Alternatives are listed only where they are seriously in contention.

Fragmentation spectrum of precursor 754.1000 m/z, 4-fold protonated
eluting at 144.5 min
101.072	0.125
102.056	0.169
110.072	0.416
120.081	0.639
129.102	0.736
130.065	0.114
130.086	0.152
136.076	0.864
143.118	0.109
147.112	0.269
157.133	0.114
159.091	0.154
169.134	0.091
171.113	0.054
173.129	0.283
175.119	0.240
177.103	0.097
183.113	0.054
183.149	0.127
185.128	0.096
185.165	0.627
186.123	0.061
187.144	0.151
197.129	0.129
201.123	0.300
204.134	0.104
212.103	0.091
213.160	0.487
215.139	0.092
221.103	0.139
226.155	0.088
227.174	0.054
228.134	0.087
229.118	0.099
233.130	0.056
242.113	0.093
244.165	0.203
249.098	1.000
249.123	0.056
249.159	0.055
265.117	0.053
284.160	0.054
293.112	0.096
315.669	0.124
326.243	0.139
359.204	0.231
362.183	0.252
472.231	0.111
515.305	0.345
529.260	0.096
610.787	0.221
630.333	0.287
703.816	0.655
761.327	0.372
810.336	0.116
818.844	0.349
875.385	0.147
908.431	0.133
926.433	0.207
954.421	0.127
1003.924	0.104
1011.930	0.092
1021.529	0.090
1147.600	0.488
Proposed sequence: LVIASTLYEDGTLDDGEYNPTDDRPSR picked at isotope +1 (90%)
Modifications: none; Chemical formula: C128H198N34O50; Calculated mass: 3011.3996 Da; Backbone bonds with an ion: 16 of 26; Source protein: DNA-directed RNA polymerases I, II, and III subunit RPABC3 (POLR2H, P52434); Protein positions: 58-84; Protein's organism: Homo sapiens; Neutral mass: 3012.371 Da (M+1 peak); Stretches of unproven order: L1-V2, A4-E9, G11-T12, G16-E17, P20-T21, P25-S26
Ions assigned: y1+ 175.119, y3+ 359.204, y4+ 515.305, y5+ 630.333, y5++ 315.669, y6+++ 249.123, y8++ 472.231, y9++ 529.260, y10++ 610.787, y12++ 703.816, y13++ 761.327, y14++ 818.844, y15++ 875.385, y17++ 954.421, y18++ 1011.930, b2+ 213.160, b3+ 326.243, y8-NH3+ 926.433, y14-NH3++ 810.336, a2+ 185.165, int(IA-CO) 157.133, int(IA) 185.128, int(TL-CO) 187.144, int(TL-H2O) 197.129, int(LD-CO) 201.123, int(NP) 212.103, int(TL) 215.139, int(LD) 229.118, int(YE-CO) 265.117, int(YE) 293.112, imm. E 102.056, imm. Y 136.076

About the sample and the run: Species of origin: Homo sapiens. Experimental condition: strain: ZR-75-1; material: cultured breast cancer cells; health: breast carcinoma cell line; method: label-free LC-MS/MS, Q Exactive. The digestion used trypsin. Frag. method: HCD.